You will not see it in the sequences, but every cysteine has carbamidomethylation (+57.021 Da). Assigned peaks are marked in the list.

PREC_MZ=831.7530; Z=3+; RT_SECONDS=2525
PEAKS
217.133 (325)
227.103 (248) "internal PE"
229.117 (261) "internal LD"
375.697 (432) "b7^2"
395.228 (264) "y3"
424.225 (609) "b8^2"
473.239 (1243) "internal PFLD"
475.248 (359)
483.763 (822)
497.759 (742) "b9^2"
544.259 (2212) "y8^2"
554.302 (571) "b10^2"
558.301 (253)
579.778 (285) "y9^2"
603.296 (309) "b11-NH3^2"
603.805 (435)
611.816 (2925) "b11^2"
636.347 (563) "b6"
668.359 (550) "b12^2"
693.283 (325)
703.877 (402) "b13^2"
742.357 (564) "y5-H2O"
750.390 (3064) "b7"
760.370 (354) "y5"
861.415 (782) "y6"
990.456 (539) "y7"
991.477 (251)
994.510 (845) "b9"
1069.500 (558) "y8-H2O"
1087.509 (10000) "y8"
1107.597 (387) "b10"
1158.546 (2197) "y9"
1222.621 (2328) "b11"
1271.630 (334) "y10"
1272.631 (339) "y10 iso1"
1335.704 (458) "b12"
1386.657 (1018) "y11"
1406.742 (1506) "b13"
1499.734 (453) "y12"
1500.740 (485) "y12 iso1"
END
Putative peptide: LHGVTQNPFLDLAPETW[Oxidation]YFTK (0.75)

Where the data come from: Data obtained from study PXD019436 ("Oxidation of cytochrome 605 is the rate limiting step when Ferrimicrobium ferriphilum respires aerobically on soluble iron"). The biological source of the sample is Ferrimicrobium acidiphilum DSM 19497. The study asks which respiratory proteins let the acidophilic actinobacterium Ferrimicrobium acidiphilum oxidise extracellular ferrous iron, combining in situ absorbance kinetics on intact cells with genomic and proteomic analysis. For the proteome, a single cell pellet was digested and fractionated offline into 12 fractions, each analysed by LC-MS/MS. Sample details: strain: DSM 19497; material: cells. Enzymatic digestion was performed using trypsin. Spectra were recorded on Orbitrap Fusion using HCD fragmentation.